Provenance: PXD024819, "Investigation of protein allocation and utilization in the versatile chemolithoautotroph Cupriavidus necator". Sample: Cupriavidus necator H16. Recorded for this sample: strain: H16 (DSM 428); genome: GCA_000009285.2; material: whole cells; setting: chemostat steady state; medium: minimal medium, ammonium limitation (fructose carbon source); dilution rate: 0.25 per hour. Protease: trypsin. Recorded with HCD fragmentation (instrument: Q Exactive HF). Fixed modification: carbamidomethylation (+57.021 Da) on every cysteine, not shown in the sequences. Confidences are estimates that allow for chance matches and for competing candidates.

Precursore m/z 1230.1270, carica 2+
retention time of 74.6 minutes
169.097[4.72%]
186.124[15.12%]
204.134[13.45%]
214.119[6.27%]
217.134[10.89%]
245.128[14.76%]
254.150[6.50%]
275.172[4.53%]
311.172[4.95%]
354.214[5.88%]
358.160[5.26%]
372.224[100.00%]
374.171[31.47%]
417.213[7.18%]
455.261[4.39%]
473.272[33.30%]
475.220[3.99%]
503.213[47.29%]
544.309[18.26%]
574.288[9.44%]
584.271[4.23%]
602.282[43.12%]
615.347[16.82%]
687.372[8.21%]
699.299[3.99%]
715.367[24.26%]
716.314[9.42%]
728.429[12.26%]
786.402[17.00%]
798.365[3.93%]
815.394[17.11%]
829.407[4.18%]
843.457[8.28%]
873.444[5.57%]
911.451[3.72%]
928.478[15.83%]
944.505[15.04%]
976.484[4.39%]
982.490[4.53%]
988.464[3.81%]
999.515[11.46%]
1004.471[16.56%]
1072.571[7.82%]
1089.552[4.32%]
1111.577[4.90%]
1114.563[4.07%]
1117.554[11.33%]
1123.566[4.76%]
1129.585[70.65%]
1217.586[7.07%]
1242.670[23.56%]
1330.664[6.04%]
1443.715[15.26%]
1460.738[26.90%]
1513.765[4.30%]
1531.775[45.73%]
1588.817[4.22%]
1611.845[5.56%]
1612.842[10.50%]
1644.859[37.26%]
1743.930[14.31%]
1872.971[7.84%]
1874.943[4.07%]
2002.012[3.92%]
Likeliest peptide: NVPFEEVLAW(diox)IGQTDLAATPAGK (confidence 0.90)
Mods: dioxidation on W10
Molecular formula: C111H171N27O36
Calculated monoisotopic mass: 2458.2380 Da
Mass error: +0.6 ppm
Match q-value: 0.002
Observed mass: 2458.239 Da
Annotation:
| m/z | ion |
|---|---|
| 372.224 | y4 |
| 1129.585 | y12 |
| 503.213 | int PFEE |
| 1531.775 | y15 |
| 602.282 | int PFEEV |
| 1644.859 | y16 |
| 473.272 | y5 |
| 374.171 | int PFE |
| 1460.738 | y14 |
| 715.367 | int PFEEVL |
| 1242.670 | y13 |
| 544.309 | y6 |
| 815.394 | b7 |
| 615.347 | y7 |
| 928.478 | b8 |
| 1443.715 | y14-17 |
| 186.124 | a2 |
| 944.505 | y10 |
| 245.128 | int PF |
| 1743.930 | y17 |
| 204.134 | y2 |
| 728.429 | y8 |
| 999.515 | b9 |
| 217.134 | int PF-28 |
| 843.457 | y9 |
| 1872.971 | y18 |
| 1072.571 | y11 |
| 1217.586 | b10 |
| 214.119 | b2 |
| 1330.664 | b11 |
| 354.214 | y4-18 |
| 358.160 | int EEV |
| 311.172 | b3 |
| 1111.577 | y12-18 |
| 1123.566 | y21^2+ |
| 169.097 | int PA |
| 275.172 | y3 |
| 982.490 | b9-17 |
| 455.261 | y5-18 |
| 1513.765 | y15-18 |
| 1114.563 | y21-18^2+ |
| 699.299 | b6-17 |
| 798.365 | b7-17 |
| 2002.012 | y19 |
| 911.451 | b8-17 |